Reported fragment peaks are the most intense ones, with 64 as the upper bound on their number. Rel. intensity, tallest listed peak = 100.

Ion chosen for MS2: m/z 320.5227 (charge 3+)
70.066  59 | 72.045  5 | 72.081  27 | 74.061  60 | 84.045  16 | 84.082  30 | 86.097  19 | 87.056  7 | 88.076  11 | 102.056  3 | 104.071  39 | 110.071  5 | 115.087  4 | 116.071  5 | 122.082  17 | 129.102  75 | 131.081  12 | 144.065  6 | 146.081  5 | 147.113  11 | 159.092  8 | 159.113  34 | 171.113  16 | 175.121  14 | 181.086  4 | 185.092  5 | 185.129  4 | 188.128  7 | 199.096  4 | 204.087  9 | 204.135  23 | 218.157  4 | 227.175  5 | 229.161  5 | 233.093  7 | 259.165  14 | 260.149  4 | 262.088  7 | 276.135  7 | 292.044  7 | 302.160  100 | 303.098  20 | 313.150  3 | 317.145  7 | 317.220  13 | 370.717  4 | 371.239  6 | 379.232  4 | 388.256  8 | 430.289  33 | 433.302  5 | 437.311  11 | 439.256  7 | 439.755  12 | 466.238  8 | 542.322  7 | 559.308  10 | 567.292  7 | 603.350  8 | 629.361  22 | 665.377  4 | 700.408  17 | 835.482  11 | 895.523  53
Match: TTKSGPALGK (confident, 99%)
Calculated mass: 958.5447 Da | Precursor mass error: +1.6 ppm | Share of listed intensity explained: 38% | Bond coverage: 6 of 9 | Source protein: Uncharacterized protein KIAA1671 (KIAA1671, Q9BY89)
Annotated peaks:
  70.066 imm(P)
  74.061 y1^2+
  84.082 imm(K-NH3)
  86.097 imm(L/I)
  129.102 y1-H2O
  147.113 y1
  159.113 y3^2+
  185.092 b2-H2O
  204.135 y2
  313.150 int(SGPA)
  317.220 y3
  370.717 y8-NH3^2+
  379.232 y8^2+
  388.256 y4
  629.361 y7

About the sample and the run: Species sampled: Homo sapiens. Sample details: extract: MHC class I immunoprecipitated peptides. These are peptides measured without any protease digest. Acquired on orbitrap.